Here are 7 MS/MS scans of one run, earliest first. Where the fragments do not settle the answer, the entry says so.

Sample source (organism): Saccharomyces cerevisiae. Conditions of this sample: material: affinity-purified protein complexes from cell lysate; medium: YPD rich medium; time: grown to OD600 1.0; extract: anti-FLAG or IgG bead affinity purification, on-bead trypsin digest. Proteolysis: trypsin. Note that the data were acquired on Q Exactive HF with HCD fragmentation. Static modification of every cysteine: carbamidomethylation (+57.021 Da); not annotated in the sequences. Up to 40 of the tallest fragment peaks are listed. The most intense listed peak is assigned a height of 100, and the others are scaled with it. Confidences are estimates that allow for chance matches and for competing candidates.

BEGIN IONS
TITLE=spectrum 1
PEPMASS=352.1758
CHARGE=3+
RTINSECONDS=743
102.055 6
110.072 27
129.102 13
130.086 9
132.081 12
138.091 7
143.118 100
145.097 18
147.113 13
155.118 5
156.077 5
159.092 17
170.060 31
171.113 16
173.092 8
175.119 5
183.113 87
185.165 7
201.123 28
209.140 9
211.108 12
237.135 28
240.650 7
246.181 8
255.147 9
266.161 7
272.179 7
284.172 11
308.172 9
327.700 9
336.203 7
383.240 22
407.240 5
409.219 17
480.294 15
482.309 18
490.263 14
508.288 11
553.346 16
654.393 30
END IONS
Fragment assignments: y1+ +K at 147.113 | y2+ +H at 284.172 | y3+ +V at 383.240 | y4+ +P at 480.294 | y4++ at 240.650 | y1-H2O+ at 129.102 | y1-NH3+ at 130.086 | y2-H2O+ at 266.161 | a2+ at 272.179 | imm. H at 110.072 | imm. W at 159.092
Ranking:
1) WICDPVHK: strong
Residues whose order the peaks leave open: W1-D4

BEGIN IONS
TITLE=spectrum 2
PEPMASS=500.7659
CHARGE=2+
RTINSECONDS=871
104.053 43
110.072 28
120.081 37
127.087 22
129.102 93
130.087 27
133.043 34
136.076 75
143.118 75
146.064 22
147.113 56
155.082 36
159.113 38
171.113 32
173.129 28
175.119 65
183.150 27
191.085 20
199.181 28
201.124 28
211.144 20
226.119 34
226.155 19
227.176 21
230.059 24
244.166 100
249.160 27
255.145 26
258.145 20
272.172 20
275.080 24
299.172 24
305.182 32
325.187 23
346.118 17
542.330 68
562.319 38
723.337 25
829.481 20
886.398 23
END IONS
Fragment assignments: y1+ +K at 147.113 | y2+ +P at 244.166 | y5+ +NAL at 542.330 | b2+ +CN at 275.080 | b3+ +A at 346.118 | y1-H2O+ at 129.102 | y1-NH3+ at 130.087 | y2-H2O+ at 226.155 | a1+ at 133.043 | internal NAL at 299.172
Ranking:
1) CNALNALPK: very strong
Residues whose order the peaks leave open: C1-N2, N5-L7

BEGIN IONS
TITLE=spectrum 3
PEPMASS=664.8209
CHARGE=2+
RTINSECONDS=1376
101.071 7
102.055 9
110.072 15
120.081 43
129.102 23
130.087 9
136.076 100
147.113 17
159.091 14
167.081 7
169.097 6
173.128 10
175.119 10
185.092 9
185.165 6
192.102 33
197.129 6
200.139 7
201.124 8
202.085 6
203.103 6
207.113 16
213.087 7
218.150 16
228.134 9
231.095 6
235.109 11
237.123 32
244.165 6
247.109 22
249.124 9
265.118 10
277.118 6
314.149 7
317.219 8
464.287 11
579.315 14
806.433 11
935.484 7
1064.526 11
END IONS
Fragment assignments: y1+ +K at 147.113 | y2+ +A at 218.150 | y3+ +V at 317.219 | y4+ +F at 464.287 | y5+ +D at 579.315 | y8+ +ENI at 935.484 | y9+ +E at 1064.526 | b2+ +YT at 265.118 | y1-H2O+ at 129.102 | y1-NH3+ at 130.087 | y2-H2O+ at 200.139 | y2-NH3+ at 201.124 | b2-H2O+ at 247.109 | a2+ at 237.123 | internal NI at 228.134 | imm. E at 102.055 | imm. F at 120.081 | imm. Y at 136.076
Ranking:
1) YTEENIDFVAK: very strong
Residues whose order the peaks leave open: Y1-T2, E4-I6

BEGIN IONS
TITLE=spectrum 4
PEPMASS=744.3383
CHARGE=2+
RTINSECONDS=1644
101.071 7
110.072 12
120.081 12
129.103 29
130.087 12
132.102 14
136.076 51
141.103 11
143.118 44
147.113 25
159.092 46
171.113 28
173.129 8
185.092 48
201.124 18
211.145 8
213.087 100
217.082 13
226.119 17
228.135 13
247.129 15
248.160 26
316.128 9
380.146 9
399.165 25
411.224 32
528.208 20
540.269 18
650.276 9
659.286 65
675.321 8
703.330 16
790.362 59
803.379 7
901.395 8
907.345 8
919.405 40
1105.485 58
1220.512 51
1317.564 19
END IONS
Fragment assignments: y1+ +K at 147.113 | y2+ +T at 248.160 | y3+ +Y at 411.224 | y4+ +E at 540.269 | y5+ +Y at 703.330 | y6+ +S at 790.362 | y7+ +E at 919.405 | y8+ +W at 1105.485 | y9+ +D at 1220.512 | y10+ +P at 1317.564 | y10++ at 659.286 | b2+ +VA at 171.113 | y1-H2O+ at 129.103 | y1-NH3+ at 130.087 | y7-H2O+ at 901.395 | y10-H2O++ at 650.276 | a2+ at 143.118 | internal PD-CO at 185.092 | internal PD at 213.087 | internal ES at 217.082 | internal WE at 316.128 | internal ESY at 380.146 | internal PDW at 399.165 | internal PDWE at 528.208 | imm. Y at 136.076 | imm. W at 159.092
Ranking:
1) VAPDWESYEYTK: very strong
Residues whose order the peaks leave open: V1-A2

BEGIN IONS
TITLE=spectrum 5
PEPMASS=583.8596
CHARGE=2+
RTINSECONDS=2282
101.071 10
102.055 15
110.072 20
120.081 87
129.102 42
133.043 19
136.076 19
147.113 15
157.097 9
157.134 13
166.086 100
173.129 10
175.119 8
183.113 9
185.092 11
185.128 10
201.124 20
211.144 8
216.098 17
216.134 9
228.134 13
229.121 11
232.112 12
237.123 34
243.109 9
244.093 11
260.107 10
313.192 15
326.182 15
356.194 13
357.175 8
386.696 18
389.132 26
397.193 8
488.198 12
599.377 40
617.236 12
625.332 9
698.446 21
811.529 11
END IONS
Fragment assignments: y1+ +K at 147.113 | y5+ at 599.377 | y6+ +V at 698.446 | y7+ +I at 811.529 | b2+ +IN at 228.134 | b3+ +Q at 356.194 | y1-H2O+ at 129.102 | imm. Q at 101.071 | imm. E at 102.055
Ranking:
1) INQIVPLLEK: strong
Residues whose order the peaks leave open: I1-N2, P6-E9

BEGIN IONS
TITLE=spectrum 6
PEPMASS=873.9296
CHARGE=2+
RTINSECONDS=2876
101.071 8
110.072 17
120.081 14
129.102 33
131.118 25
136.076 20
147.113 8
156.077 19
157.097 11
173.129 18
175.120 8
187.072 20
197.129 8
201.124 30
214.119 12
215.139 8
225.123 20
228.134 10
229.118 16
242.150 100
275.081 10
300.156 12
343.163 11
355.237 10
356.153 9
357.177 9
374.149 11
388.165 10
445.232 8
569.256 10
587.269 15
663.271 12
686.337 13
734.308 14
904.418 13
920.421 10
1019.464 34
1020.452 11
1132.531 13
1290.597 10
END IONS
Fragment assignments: y8+ at 920.421 | b2+ +LQ at 242.150 | b3+ +I at 355.237 | y2-H2O+ at 229.118 | b2-NH3+ at 225.123 | internal NCV at 374.149 | internal INC at 388.165 | imm. Q at 101.071
Ranking:
1) LQINCVVEDDKVSLD: weak

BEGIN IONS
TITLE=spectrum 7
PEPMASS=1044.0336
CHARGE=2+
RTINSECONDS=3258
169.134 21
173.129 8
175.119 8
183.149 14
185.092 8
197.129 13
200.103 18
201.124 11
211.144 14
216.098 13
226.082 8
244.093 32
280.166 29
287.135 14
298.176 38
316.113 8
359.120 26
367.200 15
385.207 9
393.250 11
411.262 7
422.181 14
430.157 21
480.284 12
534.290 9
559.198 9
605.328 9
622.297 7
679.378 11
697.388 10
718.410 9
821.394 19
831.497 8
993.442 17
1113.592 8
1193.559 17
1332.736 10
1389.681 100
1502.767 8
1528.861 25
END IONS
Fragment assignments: y6+ at 534.290 | y7+ +A at 605.328 | y8+ +L at 718.410 | y9+ +I at 831.497 | y14+ at 1332.736 | y16+ +PV at 1528.861 | b2+ +NE at 244.093 | b3+ +D at 359.120 | b4+ +A at 430.157 | b5+ +E at 559.198 | y2-NH3+ at 201.124 | b2-H2O+ at 226.082 | a2+ at 216.098 | internal PVT-H2O at 280.166 | internal GASA at 287.135 | internal PVT at 298.176 | internal EDA at 316.113
Ranking:
1) NEDAEPVTTDAIILATGASAK: strong
Residues whose order the peaks leave open: N1-E2, P6-V7, T8-I12, T16-K21